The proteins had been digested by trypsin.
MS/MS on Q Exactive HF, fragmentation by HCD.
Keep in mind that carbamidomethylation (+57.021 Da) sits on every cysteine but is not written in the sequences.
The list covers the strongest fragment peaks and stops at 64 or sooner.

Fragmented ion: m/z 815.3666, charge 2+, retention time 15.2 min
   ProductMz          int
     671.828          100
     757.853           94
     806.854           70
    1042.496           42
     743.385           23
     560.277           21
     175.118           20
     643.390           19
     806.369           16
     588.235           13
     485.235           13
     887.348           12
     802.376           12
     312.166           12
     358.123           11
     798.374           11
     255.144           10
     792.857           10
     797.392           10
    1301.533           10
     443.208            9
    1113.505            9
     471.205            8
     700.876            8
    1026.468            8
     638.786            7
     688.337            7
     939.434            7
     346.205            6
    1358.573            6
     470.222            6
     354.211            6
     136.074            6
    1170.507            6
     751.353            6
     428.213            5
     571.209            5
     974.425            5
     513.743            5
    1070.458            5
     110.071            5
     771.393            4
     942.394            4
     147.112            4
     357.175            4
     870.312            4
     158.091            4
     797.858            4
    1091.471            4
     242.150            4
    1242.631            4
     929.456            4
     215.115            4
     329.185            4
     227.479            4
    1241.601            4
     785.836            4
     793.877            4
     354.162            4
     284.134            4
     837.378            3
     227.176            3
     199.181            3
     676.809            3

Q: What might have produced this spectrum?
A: (pyro)-QEIYSSHNQPSSGGR
Reliability: secure

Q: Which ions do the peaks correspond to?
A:
110.071  immonium H
136.074  immonium Y
158.091  y1-NH3+
175.118  y1+
215.115  y2-NH3+
354.162  b3+
470.222  y9++
513.743  y10++
560.277  y6+
638.786  y12++
688.337  y7+
802.376  y8+
806.369  parent-H2O++
806.854  parent-NH3++
939.434  y9+
942.394  b8+
1026.468  y10+
1070.458  b9+
1113.505  y11+

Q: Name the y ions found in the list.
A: y1, y6, y7, y8, y9, y10, y11 and y12.

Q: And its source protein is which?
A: POF1B actin binding protein (POF1B, A0A3Q1M9P6), residues 538 to 552.